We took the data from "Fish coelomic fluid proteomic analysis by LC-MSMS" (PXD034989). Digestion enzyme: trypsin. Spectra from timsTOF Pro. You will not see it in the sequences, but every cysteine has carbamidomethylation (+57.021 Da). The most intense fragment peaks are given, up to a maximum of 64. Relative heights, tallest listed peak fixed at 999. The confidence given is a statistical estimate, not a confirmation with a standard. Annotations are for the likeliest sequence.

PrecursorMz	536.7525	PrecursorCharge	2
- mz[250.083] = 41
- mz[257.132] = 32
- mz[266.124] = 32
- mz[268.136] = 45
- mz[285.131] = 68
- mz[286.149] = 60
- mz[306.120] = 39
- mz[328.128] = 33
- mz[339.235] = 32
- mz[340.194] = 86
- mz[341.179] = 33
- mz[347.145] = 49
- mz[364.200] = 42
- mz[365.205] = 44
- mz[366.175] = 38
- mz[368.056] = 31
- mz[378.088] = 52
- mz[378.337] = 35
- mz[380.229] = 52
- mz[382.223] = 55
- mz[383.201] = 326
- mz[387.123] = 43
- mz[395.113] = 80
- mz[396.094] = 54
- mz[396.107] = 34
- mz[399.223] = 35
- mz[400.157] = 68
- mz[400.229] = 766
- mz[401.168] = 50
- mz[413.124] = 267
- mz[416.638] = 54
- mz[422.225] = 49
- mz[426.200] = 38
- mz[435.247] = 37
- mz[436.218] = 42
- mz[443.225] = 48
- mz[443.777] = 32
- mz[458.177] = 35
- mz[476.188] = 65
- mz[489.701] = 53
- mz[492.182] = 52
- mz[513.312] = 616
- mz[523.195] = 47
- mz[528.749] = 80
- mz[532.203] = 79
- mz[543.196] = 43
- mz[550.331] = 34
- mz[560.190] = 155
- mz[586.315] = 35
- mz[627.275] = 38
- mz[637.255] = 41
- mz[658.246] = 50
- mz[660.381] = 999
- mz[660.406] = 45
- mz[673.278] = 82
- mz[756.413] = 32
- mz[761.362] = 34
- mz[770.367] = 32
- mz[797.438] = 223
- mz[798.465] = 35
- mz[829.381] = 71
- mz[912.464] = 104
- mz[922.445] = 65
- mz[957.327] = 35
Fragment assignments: y(2)-NH3 (286.15), y(3)-NH3 (383.20), b(3)-H2O (395.11), y(6)^2 (399.22), DHF internal (400.16), y(3) (400.23), b(3) (413.12), y(4) (513.31), b(4) (560.19), y(5) (660.38), b(5) (673.28), y(6) (797.44), y(7) (912.46)
First choice: CDHFIPQR (0.99)
Monoisotopic mass: 1071.4920 Da
Explained intensity: 62%
Bond coverage: 5 of 7
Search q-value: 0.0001
Residues the ladder does not order: P6-R8